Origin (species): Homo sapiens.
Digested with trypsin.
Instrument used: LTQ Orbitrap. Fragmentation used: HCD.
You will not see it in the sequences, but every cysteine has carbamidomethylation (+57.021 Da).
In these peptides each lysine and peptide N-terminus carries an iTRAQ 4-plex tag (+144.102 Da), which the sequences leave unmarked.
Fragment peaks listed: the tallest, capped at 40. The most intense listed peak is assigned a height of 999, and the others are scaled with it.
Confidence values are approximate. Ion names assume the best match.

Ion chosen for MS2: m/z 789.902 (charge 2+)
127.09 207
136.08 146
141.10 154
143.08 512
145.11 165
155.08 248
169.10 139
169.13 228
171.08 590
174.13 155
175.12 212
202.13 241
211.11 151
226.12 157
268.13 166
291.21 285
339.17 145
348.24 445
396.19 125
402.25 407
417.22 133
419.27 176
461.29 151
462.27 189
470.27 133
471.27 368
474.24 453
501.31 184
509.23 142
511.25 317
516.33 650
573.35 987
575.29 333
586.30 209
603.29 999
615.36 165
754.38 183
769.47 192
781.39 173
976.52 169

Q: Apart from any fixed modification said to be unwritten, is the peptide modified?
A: No reportable modification.

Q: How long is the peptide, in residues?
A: It contains 14 residues.

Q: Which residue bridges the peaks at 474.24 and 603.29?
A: The gap amounts to 129.05; the matching residue is glutamate (E) at residue mass 129.04.

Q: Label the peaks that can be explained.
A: 175.12 y1 +R, 402.25 y4 +AVG, 501.31 y5 +V, 615.36 y6 +N, 976.52 y9 +PTY, 417.22 b3 +SQG, 474.24 b4 +G, 603.29 b5 +E, 575.29 a5, 781.39 precursor-NH3^2+, 136.08 Y immonium

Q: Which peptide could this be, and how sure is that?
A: SQGGEPTYNVAVGR, 99%

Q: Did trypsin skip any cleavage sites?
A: No missed sites.

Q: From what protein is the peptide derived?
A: Profilin-2 (PFN2, P35080), residues 92 to 105.